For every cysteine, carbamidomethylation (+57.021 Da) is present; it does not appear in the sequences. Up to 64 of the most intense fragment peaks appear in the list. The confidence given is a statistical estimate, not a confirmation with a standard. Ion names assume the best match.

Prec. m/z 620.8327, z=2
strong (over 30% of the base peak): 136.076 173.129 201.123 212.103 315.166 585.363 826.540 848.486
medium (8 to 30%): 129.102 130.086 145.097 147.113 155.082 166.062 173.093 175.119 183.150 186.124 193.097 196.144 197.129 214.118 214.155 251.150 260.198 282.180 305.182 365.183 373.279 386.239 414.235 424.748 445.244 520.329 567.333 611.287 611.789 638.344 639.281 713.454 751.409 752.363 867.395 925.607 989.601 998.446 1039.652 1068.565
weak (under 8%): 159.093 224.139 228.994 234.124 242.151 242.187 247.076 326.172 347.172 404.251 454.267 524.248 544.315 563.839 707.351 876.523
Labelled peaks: 129.102 = y1-H2O, 130.086 = y1-NH3, 136.076 = Imm-Y, 145.097 = a2, 147.113 = y1, 155.082 = b2-H2O, 173.093 = b2, 201.123 = y2-NH3, 212.103 = b3-H2O, 282.180 = int. PLA, 305.182 = y3, 386.239 = y4-H2O, 404.251 = y4, 424.748 = y8^2+, 445.244 = int. YPLA, 544.315 = int. PLAYV, 638.344 = y6, 848.486 = y8, 1068.565 = y10
Call: ATGYPLAYVSAK (99%)
PTMs: none
Chemical formula: C58H89N13O17
Mass error: +0.7 ppm
Share of listed intensity explained: 36%
Cleavages seen: 6 of 11
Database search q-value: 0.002
Order not fixed by the main ion series: A1-T2, G3-Y4, P5-L6, A7-Y8, S10-A11

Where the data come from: Recorded for this sample: organism: Metallosphaera javensis and Candidatus Micrarchaeota ARM-1; material: whole cells; treatment: co-culture with symbiont ARM-1. Proteins were digested with trypsin. Precursors were fragmented using HCD; instrument: Orbitrap Exploris 480.